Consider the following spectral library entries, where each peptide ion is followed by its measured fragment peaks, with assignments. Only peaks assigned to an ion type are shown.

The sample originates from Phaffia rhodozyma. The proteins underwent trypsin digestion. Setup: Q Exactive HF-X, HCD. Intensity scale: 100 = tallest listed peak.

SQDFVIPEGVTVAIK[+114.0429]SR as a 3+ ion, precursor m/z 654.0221
[
> 120.0809=7 (imm. F)
> 173.1284=17 (VT-CO internal)
> 175.1189=11 (y1)
> 188.1028=4 (a2)
> 198.0869=4 (b2-H2O)
> 199.0714=11 (b2-NH3)
> 199.1076=12 (PE-CO internal)
> 201.1234=11 (VT internal)
> 216.0978=62 (b2)
> 227.1025=23 (PE internal)
> 235.1075=7 (DF-CO internal)
> 247.1441=11 (FV internal)
> 262.1509=18 (y2)
> 263.1025=40 (DF internal)
> 284.1238=28 (PEG internal)
> 314.0980=11 (b3-NH3)
> 331.1245=46 (b3)
> 344.7091=4 (y5 2+)
> 362.1707=54 (DFV internal)
> 383.1921=25 (PEGV internal)
> 394.2426=5 (y6 2+)
> 450.1983=10 (a4)
> 460.1821=4 (b4-H2O)
> 475.2546=7 (DFVI internal)
> 478.1932=15 (b4)
> 484.2404=12 (PEGVT internal)
> 504.2887=33 (y3)
> 549.2659=7 (a5)
> 559.2503=11 (b5-H2O)
> 560.2341=6 (b5-NH3)
> 577.2607=21 (b5)
> 583.3098=5 (PEGVTV internal)
> 617.3726=52 (y4)
> 626.8524=7 (y11-H2O 2+)
> 635.8591=66 (y11 2+)
> 672.3351=7 (b6-H2O)
> 673.3200=5 (b6-NH3)
> 688.4096=100 (y5)
> 690.3452=15 (b6)
> 692.4019=18 (y12 2+)
> 787.4777=40 (y6)
> 888.5258=71 (y7)
> 973.4623=7 (b9)
> 987.5959=5 (y8)
> 1044.6155=24 (y9)
> 1173.6647=9 (y10)
> 1270.7112=56 (y11)
]
Confidence: secure